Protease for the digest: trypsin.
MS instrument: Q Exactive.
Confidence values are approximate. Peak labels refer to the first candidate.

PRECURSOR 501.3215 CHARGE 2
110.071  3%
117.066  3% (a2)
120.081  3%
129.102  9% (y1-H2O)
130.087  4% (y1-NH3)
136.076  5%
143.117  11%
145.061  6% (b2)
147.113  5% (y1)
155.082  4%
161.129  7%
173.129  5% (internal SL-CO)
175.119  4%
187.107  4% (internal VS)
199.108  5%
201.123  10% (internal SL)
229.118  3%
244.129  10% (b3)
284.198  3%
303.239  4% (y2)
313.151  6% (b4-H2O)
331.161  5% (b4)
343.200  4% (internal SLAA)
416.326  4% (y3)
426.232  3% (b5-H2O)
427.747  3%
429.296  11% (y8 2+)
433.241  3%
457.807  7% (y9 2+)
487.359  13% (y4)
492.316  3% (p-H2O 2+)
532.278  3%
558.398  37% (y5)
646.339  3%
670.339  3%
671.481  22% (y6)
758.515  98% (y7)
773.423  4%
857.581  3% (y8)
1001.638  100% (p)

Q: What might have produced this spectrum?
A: SGVSLAALK[Dimethyl]K (0.90)

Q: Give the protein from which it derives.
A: Histone H1.4 (H1-4, P10412), residues 55 to 64; the same sequence is also encoded elsewhere (other genes: 2).

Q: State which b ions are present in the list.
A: b2, b3 and b4.

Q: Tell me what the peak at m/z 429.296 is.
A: Ion y8 2+ is the peak at m/z 429.296: the last 8 residues (VSLAALKK), charge 2+.